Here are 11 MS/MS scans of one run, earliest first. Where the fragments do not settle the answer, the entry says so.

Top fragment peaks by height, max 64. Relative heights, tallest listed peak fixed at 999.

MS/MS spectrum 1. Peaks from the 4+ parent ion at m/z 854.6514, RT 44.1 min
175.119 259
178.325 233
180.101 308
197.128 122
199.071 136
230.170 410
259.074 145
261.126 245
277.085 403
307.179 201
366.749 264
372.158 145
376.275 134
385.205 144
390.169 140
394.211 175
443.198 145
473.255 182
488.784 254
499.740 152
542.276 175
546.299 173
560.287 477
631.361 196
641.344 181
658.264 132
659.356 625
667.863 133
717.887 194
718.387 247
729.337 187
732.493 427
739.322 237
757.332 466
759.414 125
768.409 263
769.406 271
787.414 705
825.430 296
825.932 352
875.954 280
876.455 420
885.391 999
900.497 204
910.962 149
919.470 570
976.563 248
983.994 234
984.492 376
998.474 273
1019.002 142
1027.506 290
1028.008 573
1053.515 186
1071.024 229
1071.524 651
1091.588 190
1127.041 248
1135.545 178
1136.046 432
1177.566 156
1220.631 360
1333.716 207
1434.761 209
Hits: {"[TMT6plex]-SS[Phospho]SSVQLM[Oxidation]ESSESTNTTIEDEDTK[TMT6plex]VR isolated at M+1": "possible, 45%", "[TMT6plex]-SSS[Phospho]SVQLM[Oxidation]ESSESTNTTIEDEDTK[TMT6plex]VR isolated at M+1": "unlikely, 25%", "[TMT6plex]-S[Phospho]SSSVQLM[Oxidation]ESSESTNTTIEDEDTK[TMT6plex]VR isolated at M+1": "unlikely, 25%"}
Matched peaks (best match):
m/z 175.119: y1+
m/z 732.493: y4+
m/z 366.749: y4++
m/z 976.563: y6+
m/z 488.784: y6++
m/z 1091.588: y7+
m/z 546.299: y7++
m/z 1220.631: y8+
m/z 1333.716: y9+
m/z 1434.761: y10+
m/z 717.887: y10++
m/z 768.409: y11++
m/z 825.430: y12++
m/z 875.954: y13++
m/z 919.470: y14++
m/z 983.994: y15++
m/z 1027.506: y16++
m/z 1071.024: y17++
m/z 1135.545: y18++
m/z 658.264: b4+
m/z 757.332: b5+
m/z 885.391: b6+
m/z 998.474: b7+
m/z 910.962: y14-NH3++
m/z 1019.002: y16-NH3++
m/z 1127.041: y18-NH3++
m/z 473.255: b3-H3PO4+
m/z 560.287: b4-H3PO4+
m/z 659.356: b5-H3PO4+
m/z 739.322: b5-H2O+
m/z 787.414: b6-H3PO4+
m/z 900.497: b7-H3PO4+
m/z 729.337: a5+
m/z 259.074: M[Oxidation]E-H2O internal
m/z 261.126: LM[Oxidation] internal
m/z 277.085: M[Oxidation]E internal
m/z 372.158: LM[Oxidation]E-H2O internal
m/z 390.169: LM[Oxidation]E internal
m/z 230.170: whole tag
m/z 718.387: y10++ isotope
m/z 825.932: y12++ isotope
m/z 876.455: y13++ isotope
m/z 984.492: y15++ isotope
m/z 1028.008: y16++ isotope
m/z 1071.524: y17++ isotope
m/z 1136.046: y18++ isotope

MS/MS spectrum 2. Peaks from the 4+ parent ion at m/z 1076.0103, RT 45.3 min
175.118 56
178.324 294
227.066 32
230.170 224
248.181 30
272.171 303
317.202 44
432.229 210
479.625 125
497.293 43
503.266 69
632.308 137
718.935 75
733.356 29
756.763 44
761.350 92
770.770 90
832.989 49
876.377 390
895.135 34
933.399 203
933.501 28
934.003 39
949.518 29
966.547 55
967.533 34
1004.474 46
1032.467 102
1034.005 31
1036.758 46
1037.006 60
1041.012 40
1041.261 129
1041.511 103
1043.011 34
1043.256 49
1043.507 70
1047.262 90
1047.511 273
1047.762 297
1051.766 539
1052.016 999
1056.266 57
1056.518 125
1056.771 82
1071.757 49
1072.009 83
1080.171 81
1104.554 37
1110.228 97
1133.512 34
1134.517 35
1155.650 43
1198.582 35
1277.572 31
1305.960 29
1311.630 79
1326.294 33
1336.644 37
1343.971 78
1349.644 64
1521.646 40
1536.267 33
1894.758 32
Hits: {"[TMT6plex]-SDAEEDGVTGSQDEEDSK[TMT6plex]PK[TMT6plex]AEEDEILNRS[Phospho]PR isolated at M+1": "likely, 80%"}
Matched peaks:
m/z 175.118: y1+
m/z 272.171: y2+
m/z 1056.518: y23+++
m/z 317.202: b1+
m/z 432.229: b2+
m/z 503.266: b3+
m/z 632.308: b4+
m/z 761.350: b5+
m/z 876.377: b6+
m/z 933.399: b7+
m/z 1032.467: b8+
m/z 1133.512: b9+
m/z 1277.572: b11+
m/z 497.293: y4-H3PO4+
m/z 966.547: y8-H3PO4+
m/z 733.356: a5+
m/z 1004.474: a8+
m/z 230.170: whole tag
m/z 1134.517: b9+ isotope

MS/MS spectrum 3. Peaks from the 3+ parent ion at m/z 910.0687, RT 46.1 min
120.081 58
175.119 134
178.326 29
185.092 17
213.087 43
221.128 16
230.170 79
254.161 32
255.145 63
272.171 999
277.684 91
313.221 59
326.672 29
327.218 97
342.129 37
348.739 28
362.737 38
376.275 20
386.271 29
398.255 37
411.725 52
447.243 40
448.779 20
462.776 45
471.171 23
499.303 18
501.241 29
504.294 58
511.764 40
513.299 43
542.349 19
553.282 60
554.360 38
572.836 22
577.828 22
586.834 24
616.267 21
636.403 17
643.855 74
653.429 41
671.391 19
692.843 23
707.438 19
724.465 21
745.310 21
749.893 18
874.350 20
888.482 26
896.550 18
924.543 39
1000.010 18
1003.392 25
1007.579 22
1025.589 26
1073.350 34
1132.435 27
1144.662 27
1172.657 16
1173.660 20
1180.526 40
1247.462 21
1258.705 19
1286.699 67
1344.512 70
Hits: {"[TMT6plex]-RVSVC[Trioxidation]AETFNPDEEEEDNDPR": "probable, 90%"}
Matched peaks:
m/z 175.119: y1+
m/z 272.171: y2+
m/z 501.241: y4+
m/z 616.267: y5+
m/z 745.310: y6+
m/z 874.350: y7+
m/z 1003.392: y8+
m/z 1132.435: y9+
m/z 1247.462: y10+
m/z 1344.512: y11+
m/z 386.271: b1+
m/z 411.725: b5++
m/z 447.243: b6++
m/z 511.764: b7++
m/z 692.843: b10++
m/z 254.161: y2-H2O+
m/z 255.145: y2-NH3+
m/z 554.360: b3-H2O+
m/z 277.684: b3-H2O++
m/z 653.429: b4-H2O+
m/z 327.218: b4-H2O++
m/z 553.282: b8-H2O++
m/z 185.092: PD-CO internal
m/z 213.087: PD internal
m/z 342.129: PDE internal
m/z 471.171: PDEE internal
m/z 120.081: imm. F
m/z 230.170: whole tag

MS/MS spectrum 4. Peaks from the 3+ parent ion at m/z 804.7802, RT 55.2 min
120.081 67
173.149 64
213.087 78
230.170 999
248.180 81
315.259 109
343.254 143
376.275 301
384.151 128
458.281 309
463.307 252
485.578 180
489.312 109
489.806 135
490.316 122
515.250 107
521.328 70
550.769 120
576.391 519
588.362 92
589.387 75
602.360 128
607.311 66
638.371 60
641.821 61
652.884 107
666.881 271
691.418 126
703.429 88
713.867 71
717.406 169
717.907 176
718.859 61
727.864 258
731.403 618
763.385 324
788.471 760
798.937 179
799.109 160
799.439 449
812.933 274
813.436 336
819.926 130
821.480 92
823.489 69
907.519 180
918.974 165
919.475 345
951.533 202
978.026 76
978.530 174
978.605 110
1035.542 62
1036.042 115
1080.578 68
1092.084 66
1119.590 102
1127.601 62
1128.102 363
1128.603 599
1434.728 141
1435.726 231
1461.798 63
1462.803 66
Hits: {"[TMT6plex]-LN[Deamidated]YK[TMT6plex]PQEEYPDLSK[TMT6plex]": "confident, 99%"}
Matched peaks:
m/z 376.275: y1+
m/z 463.307: y2+
m/z 576.391: y3+
m/z 691.418: y4+
m/z 788.471: y5+
m/z 951.533: y6+
m/z 1080.578: y7+
m/z 1434.728: y10+
m/z 978.026: y12++
m/z 1035.542: y13++
m/z 343.254: b1+
m/z 458.281: b2+
m/z 978.605: b4+
m/z 489.806: b4++
m/z 602.360: b6++
m/z 666.881: b7++
m/z 1461.798: b8+
m/z 731.403: b8++
m/z 812.933: b9++
m/z 918.974: b11++
m/z 315.259: a1+
m/z 799.109: prec-NH3+++
m/z 213.087: PD internal
m/z 521.328: YK[TMT6plex] internal
m/z 230.170: whole tag
m/z 799.439: prec-NH3+++ isotope
m/z 813.436: b9++ isotope
m/z 919.475: b11++ isotope
m/z 978.530: y12++ isotope
m/z 1036.042: y13++ isotope
m/z 1435.726: y10+ isotope
m/z 1462.803: b8+ isotope

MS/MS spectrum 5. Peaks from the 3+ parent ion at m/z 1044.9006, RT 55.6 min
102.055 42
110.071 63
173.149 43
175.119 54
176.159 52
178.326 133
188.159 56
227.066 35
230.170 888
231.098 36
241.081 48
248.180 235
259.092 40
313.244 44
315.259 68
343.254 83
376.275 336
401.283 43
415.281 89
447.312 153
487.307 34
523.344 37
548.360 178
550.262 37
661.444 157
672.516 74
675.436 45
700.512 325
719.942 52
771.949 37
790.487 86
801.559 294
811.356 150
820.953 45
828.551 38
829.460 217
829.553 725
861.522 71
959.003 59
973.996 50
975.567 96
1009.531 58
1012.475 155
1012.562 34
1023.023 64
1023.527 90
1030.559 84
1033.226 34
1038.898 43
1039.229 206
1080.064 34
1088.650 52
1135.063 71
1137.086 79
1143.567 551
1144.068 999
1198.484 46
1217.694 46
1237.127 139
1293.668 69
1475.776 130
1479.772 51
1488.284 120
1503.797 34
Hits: {"[TMT6plex]-IK[TMT6plex]EVT[Formyl]ERAEDEEEINAELTAK[TMT6plex]": "probable, 85%"}
Matched peaks:
m/z 376.275: y1+
m/z 447.312: y2+
m/z 548.360: y3+
m/z 661.444: y4+
m/z 790.487: y5+
m/z 861.522: y6+
m/z 975.567: y7+
m/z 1088.650: y8+
m/z 1217.694: y9+
m/z 1475.776: y11+
m/z 973.996: y15++
m/z 343.254: b1+
m/z 700.512: b2+
m/z 829.553: b3+
m/z 415.281: b3++
m/z 771.949: b9++
m/z 829.460: b10++
m/z 1023.023: b13++
m/z 1143.567: y18-H2O++
m/z 1144.068: y18-NH3++
m/z 820.953: b10-NH3++
m/z 315.259: a1+
m/z 672.516: a2+
m/z 801.559: a3+
m/z 1038.898: prec-H2O+++
m/z 1039.229: prec-NH3+++
m/z 231.098: T[Formyl]E-CO internal
m/z 241.081: T[Formyl]E-H2O internal
m/z 259.092: T[Formyl]E internal
m/z 487.307: K[TMT6plex]E internal
m/z 102.055: imm. E
m/z 230.170: whole tag
m/z 1023.527: b13++ isotope

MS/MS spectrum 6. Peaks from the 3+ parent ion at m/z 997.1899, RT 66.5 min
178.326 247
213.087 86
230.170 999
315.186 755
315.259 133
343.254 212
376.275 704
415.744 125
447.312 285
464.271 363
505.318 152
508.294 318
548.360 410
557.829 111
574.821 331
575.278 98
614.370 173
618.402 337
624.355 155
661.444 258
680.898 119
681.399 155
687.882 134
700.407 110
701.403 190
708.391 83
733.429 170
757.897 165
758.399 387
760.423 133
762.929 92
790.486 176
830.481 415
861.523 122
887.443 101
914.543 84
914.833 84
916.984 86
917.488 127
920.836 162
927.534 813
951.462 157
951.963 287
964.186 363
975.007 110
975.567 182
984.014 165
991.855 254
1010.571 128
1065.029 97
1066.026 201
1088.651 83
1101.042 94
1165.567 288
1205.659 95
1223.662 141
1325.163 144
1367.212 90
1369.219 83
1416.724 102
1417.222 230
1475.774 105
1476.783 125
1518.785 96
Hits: {"[TMT6plex]-IK[Succinyl]ELTERAEDEEEINAELTAK[TMT6plex]": "likely, 80%"}
Matched peaks:
m/z 376.275: y1+
m/z 447.312: y2+
m/z 548.360: y3+
m/z 661.444: y4+
m/z 790.486: y5+
m/z 861.523: y6+
m/z 975.567: y7+
m/z 1088.651: y8+
m/z 1475.774: y11+
m/z 343.254: b1+
m/z 700.407: b3+
m/z 914.543: b5+
m/z 757.897: b10++
m/z 951.462: b13++
m/z 1065.029: b15++
m/z 315.259: a1+
m/z 230.170: whole tag
m/z 951.963: b13++ isotope
m/z 1476.783: y11+ isotope

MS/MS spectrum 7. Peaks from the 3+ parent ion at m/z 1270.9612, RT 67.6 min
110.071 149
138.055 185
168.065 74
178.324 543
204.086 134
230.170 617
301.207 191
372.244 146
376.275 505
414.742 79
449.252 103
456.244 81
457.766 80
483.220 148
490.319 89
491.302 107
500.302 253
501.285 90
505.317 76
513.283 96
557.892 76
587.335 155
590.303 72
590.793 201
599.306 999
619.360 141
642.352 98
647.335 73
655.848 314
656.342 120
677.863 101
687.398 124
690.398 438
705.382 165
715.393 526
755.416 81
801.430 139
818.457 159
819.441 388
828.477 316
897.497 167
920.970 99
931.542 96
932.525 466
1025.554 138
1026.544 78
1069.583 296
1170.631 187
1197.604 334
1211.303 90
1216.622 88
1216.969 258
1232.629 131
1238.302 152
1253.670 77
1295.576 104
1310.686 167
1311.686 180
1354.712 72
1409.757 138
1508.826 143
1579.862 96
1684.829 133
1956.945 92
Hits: {"[TMT6plex]-AAQSQLS[Phospho]QGDLVVAIDGVNTDTM[Oxidation]THLEAQN[Deamidated]K[TMT6plex] isolated at M+1": "likely, 80%", "[TMT6plex]-AAQSQLS[Phospho]QGDLVVAIDGVNTDTM[Oxidation]THLEAQ[Deamidated]NK[TMT6plex] isolated at M+1": "unlikely, 10%"}
Matched peaks (best match):
m/z 376.275: y1+
m/z 491.302: y2+
m/z 619.360: y3+
m/z 690.398: y4+
m/z 819.441: y5+
m/z 932.525: y6+
m/z 1069.583: y7+
m/z 1170.631: y8+
m/z 301.207: b1+
m/z 372.244: b2+
m/z 500.302: b3+
m/z 587.335: b4+
m/z 715.393: b5+
m/z 828.477: b6+
m/z 1295.576: b10+
m/z 801.430: y5-H2O+
m/z 1253.670: y9-CH4SO+
m/z 1354.712: y10-CH4SO+
m/z 1684.829: y13-CH4SO+
m/z 897.497: b7-H3PO4+
m/z 1025.554: b8-H3PO4+
m/z 1197.604: b10-H3PO4+
m/z 1310.686: b11-H3PO4+
m/z 1409.757: b12-H3PO4+
m/z 1508.826: b13-H3PO4+
m/z 1579.862: b14-H3PO4+
m/z 687.398: a5+
m/z 110.071: imm. H
m/z 230.170: whole tag
m/z 1311.686: b11-H3PO4+ isotope

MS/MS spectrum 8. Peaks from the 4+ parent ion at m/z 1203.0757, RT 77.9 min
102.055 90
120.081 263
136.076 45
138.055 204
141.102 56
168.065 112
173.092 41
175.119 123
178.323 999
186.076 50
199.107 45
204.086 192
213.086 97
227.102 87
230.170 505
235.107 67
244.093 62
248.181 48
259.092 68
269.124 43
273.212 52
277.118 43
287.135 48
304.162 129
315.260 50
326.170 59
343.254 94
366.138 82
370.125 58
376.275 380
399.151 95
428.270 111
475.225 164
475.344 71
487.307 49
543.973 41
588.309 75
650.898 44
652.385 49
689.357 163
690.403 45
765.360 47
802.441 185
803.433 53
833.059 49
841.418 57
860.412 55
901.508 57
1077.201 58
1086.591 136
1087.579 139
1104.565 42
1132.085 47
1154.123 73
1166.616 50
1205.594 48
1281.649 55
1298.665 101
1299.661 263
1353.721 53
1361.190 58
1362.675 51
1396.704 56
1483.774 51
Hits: {"[TMT6plex]-LC[Methylthio]Y[Phospho]VALGFEQEM[Oxidation]ATAASSSSLEK[TMT6plex]SYELPDGQVITIGNER isolated at M+2": "likely, 65%", "[TMT6plex]-LC[Methylthio]Y[Phospho]VALGFEQ[Deamidated]EM[Oxidation]ATAASSSSLEK[TMT6plex]SYELPDGQVITIGNER isolated at M+1": "unlikely, 10%"}
Matched peaks (best match):
m/z 175.119: y1+
m/z 304.162: y2+
m/z 475.225: y4+
m/z 588.309: y5+
m/z 689.357: y6+
m/z 802.441: y7+
m/z 901.508: y8+
m/z 1086.591: y10+
m/z 1298.665: y12+
m/z 343.254: b1+
m/z 287.135: y2-NH3+
m/z 1281.649: y12-NH3+
m/z 1361.190: y23-NH3++
m/z 1396.704: y24-NH3++
m/z 315.260: a1+
m/z 326.170: LPD internal
m/z 102.055: imm. E
m/z 120.081: imm. F
m/z 136.076: imm. Y
m/z 230.170: whole tag
m/z 1299.661: y12+ isotope

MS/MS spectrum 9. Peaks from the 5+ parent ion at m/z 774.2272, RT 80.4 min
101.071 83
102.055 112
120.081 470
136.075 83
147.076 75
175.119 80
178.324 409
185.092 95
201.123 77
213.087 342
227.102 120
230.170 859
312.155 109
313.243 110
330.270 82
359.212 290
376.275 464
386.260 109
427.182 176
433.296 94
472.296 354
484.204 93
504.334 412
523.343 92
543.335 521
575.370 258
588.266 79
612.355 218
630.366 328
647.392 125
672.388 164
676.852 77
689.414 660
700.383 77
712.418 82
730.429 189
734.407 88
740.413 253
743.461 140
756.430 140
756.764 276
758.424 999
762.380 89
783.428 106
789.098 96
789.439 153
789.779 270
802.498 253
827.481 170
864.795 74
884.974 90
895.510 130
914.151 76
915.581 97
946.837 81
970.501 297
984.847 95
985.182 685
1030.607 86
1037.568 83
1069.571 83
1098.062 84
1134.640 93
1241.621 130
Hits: {"[TMT6plex]-ELASQPDVDGFLVGGASLK[TMT6plex]PEFVDIINAK[TMT6plex]Q, carrying a sodium ion in place of a proton (+21.982 Da) at an undetermined site": "probable, 90%"}
Matched peaks:
m/z 147.076: y1+
m/z 504.334: y2+
m/z 575.370: y3+
m/z 689.414: y4+
m/z 802.498: y5+
m/z 915.581: y6+
m/z 1030.607: y7+
m/z 756.430: y17+++
m/z 359.212: b1+
m/z 472.296: b2+
m/z 543.335: b3+
m/z 630.366: b4+
m/z 758.424: b5+
m/z 970.501: b7+
m/z 1069.571: b8+
m/z 1241.621: b10+
m/z 672.388: y4-NH3+
m/z 612.355: b4-H2O+
m/z 740.413: b5-H2O+
m/z 730.429: a5+
m/z 185.092: PD-CO internal
m/z 201.123: SL internal
m/z 213.087: PD internal
m/z 312.155: PDV internal
m/z 427.182: PDVD internal
m/z 484.204: PDVDG internal
m/z 101.071: imm. Q
m/z 102.055: imm. E
m/z 120.081: imm. F
m/z 230.170: whole tag
m/z 756.764: y17+++ isotope

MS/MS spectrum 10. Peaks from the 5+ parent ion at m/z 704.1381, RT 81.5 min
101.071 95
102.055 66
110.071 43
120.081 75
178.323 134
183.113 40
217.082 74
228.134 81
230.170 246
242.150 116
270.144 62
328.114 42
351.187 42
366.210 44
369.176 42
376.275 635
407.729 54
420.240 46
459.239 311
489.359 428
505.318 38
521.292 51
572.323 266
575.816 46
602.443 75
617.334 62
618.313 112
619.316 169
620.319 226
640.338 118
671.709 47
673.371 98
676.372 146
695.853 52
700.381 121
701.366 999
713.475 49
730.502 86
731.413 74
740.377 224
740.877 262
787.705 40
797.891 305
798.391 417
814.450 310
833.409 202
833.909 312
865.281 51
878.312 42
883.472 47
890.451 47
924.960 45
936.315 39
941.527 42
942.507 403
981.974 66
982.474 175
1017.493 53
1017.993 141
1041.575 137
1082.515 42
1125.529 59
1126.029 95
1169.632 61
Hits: {"[TMT6plex]-NDLQ[Deamidated]LQVQS[Phospho]EADSLADAEERC[Methylthio]DQLIK[TMT6plex]": "probable, 90%"}
Matched peaks:
m/z 376.275: y1+
m/z 489.359: y2+
m/z 602.443: y3+
m/z 730.502: y4+
m/z 575.816: y7++
m/z 640.338: y8++
m/z 740.377: y10++
m/z 797.891: y11++
m/z 833.409: y12++
m/z 459.239: b2+
m/z 572.323: b3+
m/z 701.366: b4+
m/z 814.450: b5+
m/z 942.507: b6+
m/z 1041.575: b7+
m/z 1169.632: b8+
m/z 713.475: y4-NH3+
m/z 695.853: y9-H2O++
m/z 924.960: y14-NH3++
m/z 981.974: y15-H2O++
m/z 982.474: y15-NH3++
m/z 1017.493: y16-H2O++
m/z 1017.993: y16-NH3++
m/z 1082.515: y17-NH3++
m/z 1125.529: y18-H3PO4++
m/z 673.371: a4+
m/z 228.134: QV internal
m/z 242.150: LQ internal
m/z 101.071: imm. Q
m/z 102.055: imm. E
m/z 230.170: whole tag
m/z 740.877: y10++ isotope
m/z 798.391: y11++ isotope
m/z 833.909: y12++ isotope
m/z 1126.029: y18-H3PO4++ isotope

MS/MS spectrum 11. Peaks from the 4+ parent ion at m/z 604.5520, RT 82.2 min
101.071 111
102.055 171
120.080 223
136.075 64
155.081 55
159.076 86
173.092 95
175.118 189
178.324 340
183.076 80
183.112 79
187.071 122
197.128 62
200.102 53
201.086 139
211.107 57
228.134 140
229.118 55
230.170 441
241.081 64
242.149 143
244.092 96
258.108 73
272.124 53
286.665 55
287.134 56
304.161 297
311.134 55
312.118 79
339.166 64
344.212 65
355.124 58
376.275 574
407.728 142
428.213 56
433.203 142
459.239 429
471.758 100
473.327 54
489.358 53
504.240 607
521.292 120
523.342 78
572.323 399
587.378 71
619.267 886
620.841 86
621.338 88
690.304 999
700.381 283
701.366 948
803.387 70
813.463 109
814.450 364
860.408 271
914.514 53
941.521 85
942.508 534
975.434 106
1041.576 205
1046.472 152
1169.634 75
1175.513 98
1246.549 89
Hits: {"[TMT6plex]-NDLQ[Deamidated]LQVQAEADGLADAEER": "probable, 95%"}
Matched peaks:
m/z 175.118: y1+
m/z 304.161: y2+
m/z 433.203: y3+
m/z 504.240: y4+
m/z 619.267: y5+
m/z 690.304: y6+
m/z 803.387: y7+
m/z 860.408: y8+
m/z 975.434: y9+
m/z 1046.472: y10+
m/z 1175.513: y11+
m/z 1246.549: y12+
m/z 344.212: b1+
m/z 459.239: b2+
m/z 572.323: b3+
m/z 701.366: b4+
m/z 814.450: b5+
m/z 942.508: b6+
m/z 1041.576: b7+
m/z 1169.634: b8+
m/z 287.134: y2-NH3+
m/z 914.514: a6+
m/z 159.076: AD-CO internal
m/z 173.092: AE-CO internal
m/z 183.076: AE-H2O internal
m/z 187.071: AD internal
m/z 200.102: QA internal
m/z 201.086: AE internal
m/z 228.134: QV internal
m/z 229.118: DL internal
m/z 242.149: LQ internal
m/z 244.092: ADG internal
m/z 258.108: ADA internal
m/z 272.124: AEA internal
m/z 428.213: VQAE internal
m/z 101.071: imm. Q
m/z 102.055: imm. E
m/z 230.170: whole tag

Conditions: Species sampled: Mus musculus. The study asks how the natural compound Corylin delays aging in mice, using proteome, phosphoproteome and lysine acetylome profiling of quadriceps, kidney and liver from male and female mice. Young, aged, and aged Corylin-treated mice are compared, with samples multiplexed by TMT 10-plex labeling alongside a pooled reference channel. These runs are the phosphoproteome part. Conditions of this sample: strain: C57BL/6J; material: quadriceps muscle; extract: TiO2 phosphopeptide enrichment (acetyl-lysine flow-through); sex: female; mixed groups: young, aged, aged + Corylin, pooled reference. Proteins were proteolysed with trypsin. Acquisition was done on Orbitrap Fusion Lumos.